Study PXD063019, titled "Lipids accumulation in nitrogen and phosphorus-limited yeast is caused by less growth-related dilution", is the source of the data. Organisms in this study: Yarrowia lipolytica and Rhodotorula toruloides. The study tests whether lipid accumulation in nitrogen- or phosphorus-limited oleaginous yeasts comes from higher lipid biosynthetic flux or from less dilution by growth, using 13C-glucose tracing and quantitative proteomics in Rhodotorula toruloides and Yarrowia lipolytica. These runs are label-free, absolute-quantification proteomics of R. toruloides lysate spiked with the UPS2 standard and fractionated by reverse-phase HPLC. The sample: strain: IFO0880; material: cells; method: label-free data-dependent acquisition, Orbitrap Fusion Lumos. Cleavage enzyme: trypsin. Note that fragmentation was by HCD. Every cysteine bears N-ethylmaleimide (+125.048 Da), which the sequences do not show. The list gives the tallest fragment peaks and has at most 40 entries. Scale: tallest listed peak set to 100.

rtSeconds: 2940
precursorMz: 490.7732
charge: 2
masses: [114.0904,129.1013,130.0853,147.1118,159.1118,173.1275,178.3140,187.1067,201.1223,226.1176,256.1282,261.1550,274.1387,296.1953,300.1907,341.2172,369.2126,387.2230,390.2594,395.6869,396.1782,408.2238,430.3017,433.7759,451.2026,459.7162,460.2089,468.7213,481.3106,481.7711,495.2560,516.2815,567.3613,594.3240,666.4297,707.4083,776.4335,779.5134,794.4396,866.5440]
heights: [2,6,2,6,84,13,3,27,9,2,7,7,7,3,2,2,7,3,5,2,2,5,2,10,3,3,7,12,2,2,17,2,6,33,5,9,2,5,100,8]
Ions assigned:
| m/z | ion |
|---|---|
| 794.44 | y7 |
| 159.11 | a2 |
| 594.32 | y5 |
| 187.11 | b2 |
| 495.26 | y4 |
| 173.13 | int SI-28 |
| 707.41 | y6 |
| 201.12 | int SI |
| 261.16 | y2 |
| 256.13 | b3-18 |
| 274.14 | b3 |
| 369.21 | b4-18 |
| 129.10 | y1-18 |
| 147.11 | y1 |
| 408.22 | y3 |
| 387.22 | b4 |
| 130.09 | y1-17 |
| 776.43 | y7-18 |
| 300.19 | int VSI |
| 481.77 | precursor-18^2 |
Likeliest peptide: SVSIVSFNK
Probability: 99%
PTMs: none; Calculated mass: 979.5338 Da; Mass error: -2.0 ppm; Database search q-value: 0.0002; Peptide ends: one end was not made by the enzyme